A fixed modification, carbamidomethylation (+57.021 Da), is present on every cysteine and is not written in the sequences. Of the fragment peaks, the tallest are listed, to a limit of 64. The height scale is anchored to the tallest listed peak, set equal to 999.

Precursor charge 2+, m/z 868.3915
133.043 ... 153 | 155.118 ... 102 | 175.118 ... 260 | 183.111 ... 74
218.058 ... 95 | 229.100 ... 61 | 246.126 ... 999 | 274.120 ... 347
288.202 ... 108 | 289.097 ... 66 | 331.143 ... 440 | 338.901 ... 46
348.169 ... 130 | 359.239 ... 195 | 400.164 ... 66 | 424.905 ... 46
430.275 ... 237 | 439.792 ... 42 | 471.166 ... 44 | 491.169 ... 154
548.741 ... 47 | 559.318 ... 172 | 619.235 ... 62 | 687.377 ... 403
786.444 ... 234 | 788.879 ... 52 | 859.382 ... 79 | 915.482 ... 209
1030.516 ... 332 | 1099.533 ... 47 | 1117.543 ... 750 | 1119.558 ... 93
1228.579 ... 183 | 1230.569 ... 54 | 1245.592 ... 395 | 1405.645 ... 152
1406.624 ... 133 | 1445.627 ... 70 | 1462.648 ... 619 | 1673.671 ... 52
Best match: CLGCQSDEVQEAALR
Confidence in the match: 99%
Mods: only the fixed ones
Molecular formula: C68H114N22O27S2
Calculated monoisotopic mass: 1734.7665 Da
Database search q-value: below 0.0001
Protein's organism: Caenorhabditis elegans
Observed mass: 1734.768 Da
Order not shown by the fragments: C1-L2
Annotated peaks:
mz,ion
133.043,a1
175.118,y1
218.058,int GC
246.126,a2
274.120,b2
288.202,y2
289.097,int CQ
331.143,b3
359.239,y3
430.275,y4
491.169,b4
559.318,y5
619.235,b5
687.377,y6
786.444,y7
859.382,prec-H2O++
915.482,y8
1030.516,y9
1099.533,y10-H2O
1117.543,y10
1228.579,y11-NH3
1245.592,y11
1405.645,y12
1445.627,y13-NH3
1462.648,y13

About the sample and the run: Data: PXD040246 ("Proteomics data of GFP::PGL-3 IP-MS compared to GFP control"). Source species: Caenorhabditis elegans. The sample: material: embryos; treatment: heat stress (26 °C); extract: GFP-Trap immunoprecipitation. Protease used: trypsin. Which instrument and fragmentation? Orbitrap Exploris 480 and HCD.